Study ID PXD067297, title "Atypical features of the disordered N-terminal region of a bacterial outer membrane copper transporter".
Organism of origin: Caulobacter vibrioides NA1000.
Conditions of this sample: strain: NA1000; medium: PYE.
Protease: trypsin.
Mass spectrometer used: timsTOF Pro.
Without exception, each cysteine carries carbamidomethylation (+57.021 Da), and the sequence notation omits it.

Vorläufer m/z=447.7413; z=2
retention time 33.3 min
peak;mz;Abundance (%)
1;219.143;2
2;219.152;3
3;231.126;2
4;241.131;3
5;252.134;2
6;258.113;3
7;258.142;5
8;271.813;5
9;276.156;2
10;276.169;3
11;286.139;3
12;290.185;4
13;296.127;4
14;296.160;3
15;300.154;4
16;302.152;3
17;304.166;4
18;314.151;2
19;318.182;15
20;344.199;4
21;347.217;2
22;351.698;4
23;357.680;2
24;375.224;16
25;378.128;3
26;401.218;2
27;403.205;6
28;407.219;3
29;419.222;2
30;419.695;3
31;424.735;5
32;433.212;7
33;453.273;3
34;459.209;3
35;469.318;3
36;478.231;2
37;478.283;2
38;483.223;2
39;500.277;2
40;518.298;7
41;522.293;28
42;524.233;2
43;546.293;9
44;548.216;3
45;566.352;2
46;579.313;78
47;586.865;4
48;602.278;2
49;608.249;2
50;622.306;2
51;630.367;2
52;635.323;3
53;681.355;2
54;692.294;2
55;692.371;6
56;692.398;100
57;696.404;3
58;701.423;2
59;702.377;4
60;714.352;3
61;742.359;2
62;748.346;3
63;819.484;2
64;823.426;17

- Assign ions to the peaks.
  276.156 -> y(2) +EK | 375.224 -> y(3) +V | 522.293 -> y(4) +F | 579.313 -> y(5) +G | 692.398 -> y(6) +L | 258.142 -> y(2)-H2O | 302.152 -> int MLG | 304.166 -> int GFV | 318.182 -> int LGF | 433.212 -> int GFVE

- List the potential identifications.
  1. AMLGFVEK: 99%

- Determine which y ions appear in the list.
  y2, y3, y4, y5 and y6.